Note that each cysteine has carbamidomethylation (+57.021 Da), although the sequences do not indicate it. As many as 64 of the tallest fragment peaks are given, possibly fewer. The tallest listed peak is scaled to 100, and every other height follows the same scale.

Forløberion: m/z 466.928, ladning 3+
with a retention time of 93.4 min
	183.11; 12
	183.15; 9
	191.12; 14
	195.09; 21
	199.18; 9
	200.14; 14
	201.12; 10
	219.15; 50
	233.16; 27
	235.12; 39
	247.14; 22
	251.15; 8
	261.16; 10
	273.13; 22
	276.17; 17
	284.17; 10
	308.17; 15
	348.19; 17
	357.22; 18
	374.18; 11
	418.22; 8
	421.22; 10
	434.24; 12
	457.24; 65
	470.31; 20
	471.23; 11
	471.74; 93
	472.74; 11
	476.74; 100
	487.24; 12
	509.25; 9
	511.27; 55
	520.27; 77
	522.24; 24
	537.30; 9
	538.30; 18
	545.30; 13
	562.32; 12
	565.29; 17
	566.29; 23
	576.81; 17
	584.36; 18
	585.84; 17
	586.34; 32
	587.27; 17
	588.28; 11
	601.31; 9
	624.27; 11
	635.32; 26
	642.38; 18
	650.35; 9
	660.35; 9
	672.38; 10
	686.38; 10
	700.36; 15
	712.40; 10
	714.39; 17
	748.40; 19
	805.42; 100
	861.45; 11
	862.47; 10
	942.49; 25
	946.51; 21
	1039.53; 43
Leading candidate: VFIPHGLIMDRT, 99%
Elemental formula: C64H103N17O16S; Theoretical neutral mass: 1397.7489 Da; Bonds covered: 9 of 11; Protein: Hypoxanthine-guanine phosphoribosyltransferase (HPRT1, P00492); Observed mass: 1397.762 Da
Annotated peaks: 805.42 y7, 471.74 y8++, 520.27 y9++, 511.27 y9-H2O++, 219.15 a2, 1039.53 y9, 235.12 internal PH, 233.16 internal FI-CO, 635.32 y5, 942.49 y8, 522.24 y4, 247.14 b2, 195.09 internal HG, 748.40 y6, 276.17 y2, 576.81 y10++, 308.17 internal HGL, 261.16 internal FI, 650.35 y11++

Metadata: This sample is of Homo sapiens origin. Sample details: run type: fraction series; material: cell lysate tryptic digest; method: 2D SCX-RP UHPLC-MS/MS, long gradients; fraction: SCX 500 mM salt step. Which fragmentation method? HCD.